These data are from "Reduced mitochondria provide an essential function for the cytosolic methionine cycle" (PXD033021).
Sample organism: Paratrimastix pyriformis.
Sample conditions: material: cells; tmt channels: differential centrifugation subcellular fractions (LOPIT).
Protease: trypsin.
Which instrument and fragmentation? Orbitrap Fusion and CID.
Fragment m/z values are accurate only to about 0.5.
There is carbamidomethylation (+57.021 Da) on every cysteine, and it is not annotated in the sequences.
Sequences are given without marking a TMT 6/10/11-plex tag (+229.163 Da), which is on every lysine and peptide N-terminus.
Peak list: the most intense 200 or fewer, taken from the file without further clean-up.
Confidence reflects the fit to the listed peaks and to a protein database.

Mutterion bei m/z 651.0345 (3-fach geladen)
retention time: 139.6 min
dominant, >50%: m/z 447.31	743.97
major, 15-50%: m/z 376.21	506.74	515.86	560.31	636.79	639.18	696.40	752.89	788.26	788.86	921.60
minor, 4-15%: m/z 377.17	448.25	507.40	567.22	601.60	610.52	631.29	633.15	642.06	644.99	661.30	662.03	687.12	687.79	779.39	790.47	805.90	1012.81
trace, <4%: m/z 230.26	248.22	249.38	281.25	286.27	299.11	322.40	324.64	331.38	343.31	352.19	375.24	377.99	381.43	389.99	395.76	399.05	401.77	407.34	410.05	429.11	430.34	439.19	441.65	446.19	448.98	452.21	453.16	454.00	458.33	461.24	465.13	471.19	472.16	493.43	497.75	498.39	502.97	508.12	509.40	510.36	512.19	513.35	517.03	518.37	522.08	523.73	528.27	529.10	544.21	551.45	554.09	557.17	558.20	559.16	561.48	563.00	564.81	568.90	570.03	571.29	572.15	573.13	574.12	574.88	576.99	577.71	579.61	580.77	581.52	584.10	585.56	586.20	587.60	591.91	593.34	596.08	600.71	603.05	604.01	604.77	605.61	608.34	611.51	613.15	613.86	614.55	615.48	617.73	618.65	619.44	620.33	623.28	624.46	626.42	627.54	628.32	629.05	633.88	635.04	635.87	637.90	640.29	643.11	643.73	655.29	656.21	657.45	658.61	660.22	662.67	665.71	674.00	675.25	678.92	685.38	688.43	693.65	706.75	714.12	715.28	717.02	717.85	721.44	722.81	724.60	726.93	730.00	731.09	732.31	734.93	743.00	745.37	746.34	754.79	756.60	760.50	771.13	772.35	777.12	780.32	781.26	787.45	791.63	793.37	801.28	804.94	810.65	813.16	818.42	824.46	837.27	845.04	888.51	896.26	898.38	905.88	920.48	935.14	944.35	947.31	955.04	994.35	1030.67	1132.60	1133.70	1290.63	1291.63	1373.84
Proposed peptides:
  LWNFMPNSATLAK (prob. 99%)
Modifications: only the fixed ones; Molecular formula: C85[13C]8H145N19[15N]2O22S; Monoisotopic mass: 1950.0803 Da; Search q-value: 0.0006; Protein: Carboxylic ester hydrolase (PAPYR_3443, A0ABQ8UQT9); Location: 284-296; Observed mass: 1950.082 Da; Order not shown by the fragments: L1-F4, P6-S8
Assigned peaks:
376.21	y1+
447.31	y2+
560.31	y3+
661.30	y4+
1030.67	y8+
515.86	y8++
790.47	b4+
921.60	b5+
610.52	b8++
696.40	b10++
752.89	b11++
788.26	b12++
506.74	y8-H2O++
636.79	b9-H2O++
687.12	b10-H2O++
743.97	b11-H2O++
779.39	b12-H2O++
377.17	y1+ 13C
448.25	y2+ 13C
561.48	y3+ 13C
791.63	b4+ 13C